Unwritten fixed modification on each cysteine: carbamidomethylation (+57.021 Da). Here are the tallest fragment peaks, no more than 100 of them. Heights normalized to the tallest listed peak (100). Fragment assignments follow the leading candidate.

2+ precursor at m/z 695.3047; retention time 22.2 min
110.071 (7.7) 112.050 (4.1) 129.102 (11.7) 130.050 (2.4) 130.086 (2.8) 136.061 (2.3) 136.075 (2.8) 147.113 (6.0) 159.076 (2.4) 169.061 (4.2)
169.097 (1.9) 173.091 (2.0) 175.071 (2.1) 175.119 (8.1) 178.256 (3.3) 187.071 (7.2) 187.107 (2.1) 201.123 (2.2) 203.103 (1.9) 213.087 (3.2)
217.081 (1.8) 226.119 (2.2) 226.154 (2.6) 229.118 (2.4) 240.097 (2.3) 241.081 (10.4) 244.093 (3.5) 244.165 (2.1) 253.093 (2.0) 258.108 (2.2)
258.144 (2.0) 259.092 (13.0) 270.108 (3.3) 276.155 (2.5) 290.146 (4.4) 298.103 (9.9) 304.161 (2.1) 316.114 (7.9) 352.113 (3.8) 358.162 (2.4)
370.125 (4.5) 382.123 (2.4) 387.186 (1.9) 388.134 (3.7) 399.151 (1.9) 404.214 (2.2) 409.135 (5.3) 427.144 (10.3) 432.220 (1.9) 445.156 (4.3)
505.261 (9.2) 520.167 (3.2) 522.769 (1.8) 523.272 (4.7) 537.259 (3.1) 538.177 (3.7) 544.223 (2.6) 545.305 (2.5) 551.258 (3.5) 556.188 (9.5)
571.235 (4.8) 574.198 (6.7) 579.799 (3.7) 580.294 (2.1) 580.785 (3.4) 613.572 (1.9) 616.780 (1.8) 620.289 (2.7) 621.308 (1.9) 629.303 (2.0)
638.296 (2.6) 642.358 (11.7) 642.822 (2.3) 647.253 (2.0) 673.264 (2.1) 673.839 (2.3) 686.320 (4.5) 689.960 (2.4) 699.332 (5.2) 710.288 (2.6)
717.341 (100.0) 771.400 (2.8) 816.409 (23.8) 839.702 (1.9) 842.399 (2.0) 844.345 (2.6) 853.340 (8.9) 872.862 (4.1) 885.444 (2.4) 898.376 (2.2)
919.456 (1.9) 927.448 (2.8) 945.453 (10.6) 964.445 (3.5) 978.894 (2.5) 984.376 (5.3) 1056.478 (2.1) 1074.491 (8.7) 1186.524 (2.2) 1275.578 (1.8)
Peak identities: 129.102 = y1-H2O | 130.086 = y1-NH3 | 147.113 = y1 | 159.076 = a2 | 169.061 = b2-H2O | 187.071 = b2 | 201.123 = internal EV-CO | 213.087 = internal PD | 217.081 = internal DT | 229.118 = internal EV | 240.097 = internal QE-H2O | 241.081 = internal EE-H2O | 258.108 = internal QE | 258.144 = y2-H2O | 259.092 = internal EE | 276.155 = y2 | 298.103 = b3-H2O | 316.114 = b3 | 358.162 = internal EEV | 370.125 = internal EEE-H2O | 387.186 = y3-NH3 | 388.134 = internal EEE | 404.214 = y3 | 427.144 = b4-H2O | 445.156 = b4 | 505.261 = y4 | 556.188 = b5-H2O | 571.235 = internal PDTQE | 574.198 = b5 | 620.289 = y5 | 673.264 = b6 | 699.332 = y6-H2O | 717.341 = y6 | 816.409 = y7 | 927.448 = y8-H2O | 945.453 = y8 | 1056.478 = y9-H2O | 1074.491 = y9
ID: EGEEEVPDTQEK
Assignment confidence: 99%
Calculated monoisotopic mass: 1388.5943 Da
Precursor error: +0.4 ppm
Intensity explained: 62%
Bond coverage: 10 of 11
Source protein: Mitotic deacetylase associated SANT domain protein (Mideas, E9Q2I4)
Species: Mus musculus
Observed mass: 1388.595 Da

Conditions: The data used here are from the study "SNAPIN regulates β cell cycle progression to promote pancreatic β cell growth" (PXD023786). The sample was obtained from Mus musculus. Conditions of this sample: strain: Min6; material: pancreatic beta cell line cells; treatment: anti-Flag pull-down; extract: Flag immunoprecipitation eluate. The digest was prepared with trypsin. Note that the data were acquired on Orbitrap Fusion Lumos with HCD fragmentation.